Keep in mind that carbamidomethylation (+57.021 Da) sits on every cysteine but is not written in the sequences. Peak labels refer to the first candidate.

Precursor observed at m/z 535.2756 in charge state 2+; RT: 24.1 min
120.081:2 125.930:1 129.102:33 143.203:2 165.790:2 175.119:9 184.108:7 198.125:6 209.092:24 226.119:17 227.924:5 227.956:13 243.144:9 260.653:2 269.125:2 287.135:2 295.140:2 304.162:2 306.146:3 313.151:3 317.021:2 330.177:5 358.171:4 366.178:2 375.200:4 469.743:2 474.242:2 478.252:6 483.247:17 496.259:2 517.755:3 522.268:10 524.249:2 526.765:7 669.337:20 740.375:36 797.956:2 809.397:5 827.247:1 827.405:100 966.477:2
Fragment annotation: 175.119 -> y1 +R | 304.162 -> y2 +E | 375.200 -> y3 +A | 522.268 -> y4 +F | 669.337 -> y5 +F | 740.375 -> y6 +A | 827.405 -> y7 +S | 478.252 -> y8^2 +K | 243.144 -> b2 +NK | 330.177 -> b3 +S | 287.135 -> y2-NH3 | 358.171 -> y3-NH3 | 809.397 -> y7-H2O | 469.743 -> y8-NH3^2 | 226.119 -> b2-NH3 | 313.151 -> b3-NH3 | 526.765 -> precursor-NH3^2 | 306.146 -> SAF internal | 120.081 -> imm. F
Leading candidate: NKSAFFAER (confident, 99%)
Modified residues: none
Chemical formula: C48H72N14O14
Bond coverage: 8 of 8
Observed mass: 1068.537 Da

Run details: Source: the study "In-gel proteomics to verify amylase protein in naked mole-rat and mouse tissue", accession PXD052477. Species listed for the study: Mus musculus and Heterocephalus glaber. Conditions of this sample: extract: in-gel tryptic digest. Digested with trypsin. Which instrument and fragmentation? Orbitrap Exploris 480 and HCD.